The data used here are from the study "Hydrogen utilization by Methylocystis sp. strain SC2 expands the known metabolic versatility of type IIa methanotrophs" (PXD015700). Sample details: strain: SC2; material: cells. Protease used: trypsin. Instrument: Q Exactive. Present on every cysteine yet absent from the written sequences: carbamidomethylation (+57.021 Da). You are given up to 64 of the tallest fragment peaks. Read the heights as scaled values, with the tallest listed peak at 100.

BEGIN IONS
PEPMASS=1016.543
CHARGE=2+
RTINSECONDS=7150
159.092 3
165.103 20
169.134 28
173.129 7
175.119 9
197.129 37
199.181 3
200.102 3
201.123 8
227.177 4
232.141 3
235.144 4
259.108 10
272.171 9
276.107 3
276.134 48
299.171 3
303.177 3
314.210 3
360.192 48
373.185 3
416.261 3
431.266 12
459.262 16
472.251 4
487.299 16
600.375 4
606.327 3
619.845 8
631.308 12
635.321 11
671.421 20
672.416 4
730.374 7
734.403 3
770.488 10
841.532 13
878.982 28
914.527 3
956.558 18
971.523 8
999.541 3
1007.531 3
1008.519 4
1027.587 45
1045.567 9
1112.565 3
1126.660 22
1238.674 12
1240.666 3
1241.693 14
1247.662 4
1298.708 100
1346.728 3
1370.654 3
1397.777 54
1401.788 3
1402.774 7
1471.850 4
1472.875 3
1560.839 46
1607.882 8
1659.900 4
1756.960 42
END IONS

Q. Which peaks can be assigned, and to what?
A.
y1	175.119
y2	232.141
y3	303.177
y4	416.261
y5	487.299
y6	600.375
y7	671.421
y8	770.488
y9	841.532
y10	956.558
y11	1027.587
y12	1126.660
y13	1241.693
y14	1298.708
y15	1397.777
y16	1560.839
y17	1659.900
y18	1756.960
y18++	878.982
b2	276.134
b3	373.185
b4	472.251
b5	635.321
b2-NH3	259.108
precursor-H2O++	1007.531
int(PV-CO)	169.134
int(PV)	197.129
int(PVY)	360.192
int(PVYV)	459.262
int(PVYVGD)	631.308

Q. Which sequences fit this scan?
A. FQPVYVGDVADAVAIALAGR (prob. 99%)

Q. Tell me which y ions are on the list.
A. y1, y2, y3, y4, y5, y6, y7, y8, y9, y10, y11, y12, y13, y14, y15, y16, y17 and y18.